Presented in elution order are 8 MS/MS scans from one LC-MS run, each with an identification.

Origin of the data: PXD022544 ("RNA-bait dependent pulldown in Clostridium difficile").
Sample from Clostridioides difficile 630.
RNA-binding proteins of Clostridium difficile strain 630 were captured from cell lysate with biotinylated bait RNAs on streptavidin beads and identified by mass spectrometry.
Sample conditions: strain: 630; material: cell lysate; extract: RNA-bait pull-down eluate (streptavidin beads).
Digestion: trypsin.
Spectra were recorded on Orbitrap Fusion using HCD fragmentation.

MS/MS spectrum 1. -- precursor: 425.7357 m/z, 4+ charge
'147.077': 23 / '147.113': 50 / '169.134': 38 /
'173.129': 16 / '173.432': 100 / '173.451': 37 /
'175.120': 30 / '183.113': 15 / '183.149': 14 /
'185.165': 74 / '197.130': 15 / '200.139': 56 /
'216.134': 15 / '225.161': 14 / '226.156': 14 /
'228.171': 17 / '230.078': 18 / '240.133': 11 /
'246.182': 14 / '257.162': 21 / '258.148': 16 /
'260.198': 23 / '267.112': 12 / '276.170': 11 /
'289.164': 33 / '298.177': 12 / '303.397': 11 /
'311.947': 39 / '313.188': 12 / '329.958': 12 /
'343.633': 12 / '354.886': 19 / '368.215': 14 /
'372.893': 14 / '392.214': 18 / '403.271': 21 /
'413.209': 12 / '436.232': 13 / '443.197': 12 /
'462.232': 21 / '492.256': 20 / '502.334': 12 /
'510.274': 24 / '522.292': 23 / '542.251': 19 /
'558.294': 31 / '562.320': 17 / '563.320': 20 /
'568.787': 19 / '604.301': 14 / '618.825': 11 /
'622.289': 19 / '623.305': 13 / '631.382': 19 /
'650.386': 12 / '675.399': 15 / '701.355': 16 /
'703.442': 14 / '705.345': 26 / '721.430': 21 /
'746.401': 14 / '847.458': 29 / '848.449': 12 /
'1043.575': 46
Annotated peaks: 147.113 is y1; 185.165 is a2; 257.162 is y2-H2O; 258.148 is y2-NH3; 298.177 is int(PVT); 313.188 is int(SKP); 403.271 is y3; 502.334 is y4; 522.292 is y9^2; 542.251 is int(PVTDE); 631.382 is y5; 746.401 is y6; 847.458 is y7; 1043.575 is y9
Call: VINDSKPVTDEVKQK
Conf.: 99%
Monoisotopic mass: 1698.9152 Da
Backbone bonds with an ion: 7 of 14
Taxon: Clostridioides difficile
Precursor neutral mass: 1698.914 Da

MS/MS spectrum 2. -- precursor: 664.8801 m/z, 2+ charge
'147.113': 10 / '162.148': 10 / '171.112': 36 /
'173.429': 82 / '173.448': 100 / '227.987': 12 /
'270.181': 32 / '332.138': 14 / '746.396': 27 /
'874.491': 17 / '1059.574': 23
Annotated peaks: 147.113 is y1; 171.112 is b2; 270.181 is b3; 746.396 is y7; 874.491 is y8; 1059.574 is y10
Call: VAVANKDSVAQVK
Conf.: 90%
Monoisotopic mass: 1327.7460 Da
Backbone bonds with an ion: 5 of 12
Taxon: Clostridioides difficile
Precursor neutral mass: 1327.746 Da

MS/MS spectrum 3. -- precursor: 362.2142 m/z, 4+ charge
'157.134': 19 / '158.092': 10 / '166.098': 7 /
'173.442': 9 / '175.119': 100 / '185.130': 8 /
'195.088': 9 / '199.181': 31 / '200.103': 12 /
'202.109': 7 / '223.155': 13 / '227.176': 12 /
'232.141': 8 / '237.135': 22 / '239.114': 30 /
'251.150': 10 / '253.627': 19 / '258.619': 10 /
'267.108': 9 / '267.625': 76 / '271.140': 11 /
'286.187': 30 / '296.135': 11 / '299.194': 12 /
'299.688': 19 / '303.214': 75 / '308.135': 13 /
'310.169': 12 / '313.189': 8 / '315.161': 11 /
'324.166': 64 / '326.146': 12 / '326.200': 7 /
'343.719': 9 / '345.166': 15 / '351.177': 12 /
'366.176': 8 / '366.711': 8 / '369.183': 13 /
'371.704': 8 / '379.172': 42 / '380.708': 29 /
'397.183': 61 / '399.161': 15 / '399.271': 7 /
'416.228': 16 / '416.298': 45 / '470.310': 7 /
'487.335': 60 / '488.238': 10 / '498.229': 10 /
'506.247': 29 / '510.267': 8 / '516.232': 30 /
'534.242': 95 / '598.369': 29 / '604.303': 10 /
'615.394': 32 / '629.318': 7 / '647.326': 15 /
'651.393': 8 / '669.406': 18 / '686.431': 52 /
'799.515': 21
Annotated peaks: 157.134 is int(LA-CO); 158.092 is y1-NH3; 175.119 is y1; 185.130 is int(LA); 199.181 is int(IL-CO); 200.103 is int(AQ); 223.155 is int(HI-CO); 227.176 is int(IL); 239.114 is b2; 251.150 is int(HI); 258.619 is b5-H2O^2; 267.625 is b5^2; 271.140 is int(AQA); 286.187 is y2-NH3; 296.135 is int(SAH); 299.688 is y5-NH3^2; 303.214 is y2; 308.135 is b3-H2O; 313.189 is int(LAQ); 315.161 is b6-H2O^2; 324.166 is b6^2; 326.146 is b3; 343.719 is y6^2; 371.704 is b7-H2O^2; 379.172 is b4-H2O; 380.708 is b7^2; 397.183 is b4; 399.271 is y3-NH3; 416.228 is b8^2; 416.298 is y3; 470.310 is y4-NH3; 487.335 is y4; 506.247 is a5; 516.232 is b5-H2O; 534.242 is b5; 598.369 is y5-NH3; 615.394 is y5; 629.318 is b6-H2O; 647.326 is b6; 669.406 is y6-NH3; 686.431 is y6; 799.515 is y7
Call: HTSAHILAQAIKR
Conf.: 99%
Monoisotopic mass: 1444.8263 Da
Backbone bonds with an ion: 11 of 12
Taxon: Clostridioides difficile
Precursor neutral mass: 1444.828 Da

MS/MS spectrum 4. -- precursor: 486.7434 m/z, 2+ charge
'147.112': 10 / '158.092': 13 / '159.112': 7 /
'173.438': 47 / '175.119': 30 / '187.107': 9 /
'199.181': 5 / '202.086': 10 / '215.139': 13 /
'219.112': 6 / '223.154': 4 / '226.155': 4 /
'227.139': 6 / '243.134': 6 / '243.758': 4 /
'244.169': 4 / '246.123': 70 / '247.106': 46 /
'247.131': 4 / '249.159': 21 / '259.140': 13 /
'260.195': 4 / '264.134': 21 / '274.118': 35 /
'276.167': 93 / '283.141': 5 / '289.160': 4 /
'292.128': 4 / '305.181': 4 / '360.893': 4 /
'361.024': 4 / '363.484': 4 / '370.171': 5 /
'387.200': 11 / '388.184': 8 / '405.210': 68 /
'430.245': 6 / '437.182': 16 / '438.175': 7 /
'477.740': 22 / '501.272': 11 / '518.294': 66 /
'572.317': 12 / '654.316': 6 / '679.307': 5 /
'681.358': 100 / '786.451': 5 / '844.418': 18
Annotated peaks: 158.092 is y1-NH3; 175.119 is y1; 215.139 is int(IE-CO); 243.134 is int(IE); 259.140 is y2-NH3; 264.134 is a2; 274.118 is b2-H2O; 276.167 is y2; 292.128 is b2; 387.200 is y3-H2O; 388.184 is y3-NH3; 405.210 is y3; 437.182 is b3-H2O; 477.740 is prec-H2O^2; 501.272 is y4-NH3; 518.294 is y4; 679.307 is b5-H2O; 681.358 is y5; 844.418 is y6
Call: QYYIETR
Conf.: 99%
Monoisotopic mass: 971.4712 Da
Backbone bonds with an ion: 6 of 6
Taxon: Clostridioides difficile
Precursor neutral mass: 971.472 Da

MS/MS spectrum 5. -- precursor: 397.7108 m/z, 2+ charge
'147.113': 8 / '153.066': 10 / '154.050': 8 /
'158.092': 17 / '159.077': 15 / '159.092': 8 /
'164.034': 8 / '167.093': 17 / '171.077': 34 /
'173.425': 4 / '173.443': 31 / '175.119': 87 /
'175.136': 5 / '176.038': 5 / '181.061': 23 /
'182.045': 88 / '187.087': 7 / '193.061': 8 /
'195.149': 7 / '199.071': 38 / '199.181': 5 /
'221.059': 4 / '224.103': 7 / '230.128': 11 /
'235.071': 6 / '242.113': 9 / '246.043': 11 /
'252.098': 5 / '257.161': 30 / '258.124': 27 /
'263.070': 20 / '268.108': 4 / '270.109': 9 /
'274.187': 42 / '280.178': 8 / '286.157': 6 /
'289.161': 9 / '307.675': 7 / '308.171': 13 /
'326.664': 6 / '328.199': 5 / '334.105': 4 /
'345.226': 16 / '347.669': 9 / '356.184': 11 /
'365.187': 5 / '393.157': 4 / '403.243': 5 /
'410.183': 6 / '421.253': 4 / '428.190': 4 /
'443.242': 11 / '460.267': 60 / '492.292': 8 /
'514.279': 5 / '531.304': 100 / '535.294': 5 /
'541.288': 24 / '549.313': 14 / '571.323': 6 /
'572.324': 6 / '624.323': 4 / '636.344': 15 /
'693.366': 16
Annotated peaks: 158.092 is y1-NH3; 159.077 is b2; 175.119 is y1; 328.199 is y3-NH3; 345.226 is y3; 492.292 is y4; 549.313 is y5; 636.344 is y6; 693.366 is y7
Call: TGSGFGIR
Conf.: 99%
Monoisotopic mass: 793.4083 Da
Backbone bonds with an ion: 6 of 7
Taxon: Clostridioides difficile
Precursor neutral mass: 793.407 Da

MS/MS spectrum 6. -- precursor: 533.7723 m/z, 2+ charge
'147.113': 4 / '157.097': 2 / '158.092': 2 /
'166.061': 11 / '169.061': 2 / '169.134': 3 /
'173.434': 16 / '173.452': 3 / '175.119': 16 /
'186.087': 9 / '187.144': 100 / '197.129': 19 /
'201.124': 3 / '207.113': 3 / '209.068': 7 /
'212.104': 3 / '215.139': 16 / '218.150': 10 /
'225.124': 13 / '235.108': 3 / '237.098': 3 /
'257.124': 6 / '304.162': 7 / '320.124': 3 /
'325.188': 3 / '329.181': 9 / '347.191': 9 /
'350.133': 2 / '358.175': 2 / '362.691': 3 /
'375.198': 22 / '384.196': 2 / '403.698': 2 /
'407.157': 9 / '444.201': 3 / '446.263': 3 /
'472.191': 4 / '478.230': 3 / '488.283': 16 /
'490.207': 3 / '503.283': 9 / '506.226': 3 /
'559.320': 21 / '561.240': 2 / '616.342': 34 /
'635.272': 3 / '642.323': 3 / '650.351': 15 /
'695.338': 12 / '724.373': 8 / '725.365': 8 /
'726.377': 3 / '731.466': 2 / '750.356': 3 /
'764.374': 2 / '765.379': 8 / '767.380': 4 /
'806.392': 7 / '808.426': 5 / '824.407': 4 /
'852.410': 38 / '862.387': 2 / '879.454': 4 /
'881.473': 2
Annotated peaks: 147.113 is y1; 157.097 is int(GV); 187.144 is a2; 197.129 is b2-H2O; 201.124 is y2-NH3; 215.139 is b2; 218.150 is y2; 320.124 is int(DFG); 329.181 is y3-H2O; 347.191 is y3; 350.133 is int(SDF); 407.157 is int(SDFG); 446.263 is y4; 503.283 is y5; 650.351 is y6; 765.379 is y7; 852.410 is y8
Call: TLSDFGVEAK
Conf.: 99%
Monoisotopic mass: 1065.5342 Da
Backbone bonds with an ion: 8 of 9
Taxon: Clostridioides difficile
Precursor neutral mass: 1065.530 Da

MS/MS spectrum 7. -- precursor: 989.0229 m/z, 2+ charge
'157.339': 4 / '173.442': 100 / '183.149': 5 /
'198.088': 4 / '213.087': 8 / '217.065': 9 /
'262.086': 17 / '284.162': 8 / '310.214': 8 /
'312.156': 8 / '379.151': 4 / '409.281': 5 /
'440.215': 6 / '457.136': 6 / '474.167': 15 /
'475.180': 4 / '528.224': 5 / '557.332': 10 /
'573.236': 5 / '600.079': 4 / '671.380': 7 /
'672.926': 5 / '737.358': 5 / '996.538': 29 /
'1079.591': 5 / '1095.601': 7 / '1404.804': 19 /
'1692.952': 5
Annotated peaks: 198.088 is b2-CH4SO; 262.086 is b2; 310.214 is int(VPL); 312.156 is int(PDV); 409.281 is int(VPLV); 440.215 is int(PEVN); 457.136 is b4-NH3; 474.167 is b4; 557.332 is y5; 573.236 is b5; 671.380 is y6; 996.538 is y9; 1095.601 is y10; 1404.804 is y13
Call: M[Oxidation]NPDVPLVVPEVNPEAIK
Conf.: 90%
Monoisotopic mass: 1976.0289 Da
Backbone bonds with an ion: 7 of 17
Taxon: Clostridioides difficile
Precursor neutral mass: 1976.031 Da

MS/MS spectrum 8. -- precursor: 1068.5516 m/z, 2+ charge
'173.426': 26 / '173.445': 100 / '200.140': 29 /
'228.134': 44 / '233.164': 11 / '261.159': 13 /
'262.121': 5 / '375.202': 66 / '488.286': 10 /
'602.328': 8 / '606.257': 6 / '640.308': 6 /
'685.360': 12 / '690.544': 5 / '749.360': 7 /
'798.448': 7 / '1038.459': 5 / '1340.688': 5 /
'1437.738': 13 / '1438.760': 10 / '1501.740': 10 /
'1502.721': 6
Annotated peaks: 200.140 is a2; 228.134 is b2; 233.164 is int(IF-CO); 261.159 is int(IF); 375.202 is b3; 488.286 is b4; 602.328 is y6; 640.308 is int(PNNSNI); 685.360 is y7-CH4SO; 749.360 is y7; 798.448 is y8-CH4SO; 1340.688 is y13-CH4SO; 1437.738 is y14-CH4SO; 1501.740 is y14
Call: NIFIFPNNSNIIM[Oxidation]AANQAK
Conf.: 90%
Monoisotopic mass: 2135.0834 Da
Backbone bonds with an ion: 6 of 18
Taxon: Clostridioides difficile
Precursor neutral mass: 2135.089 Da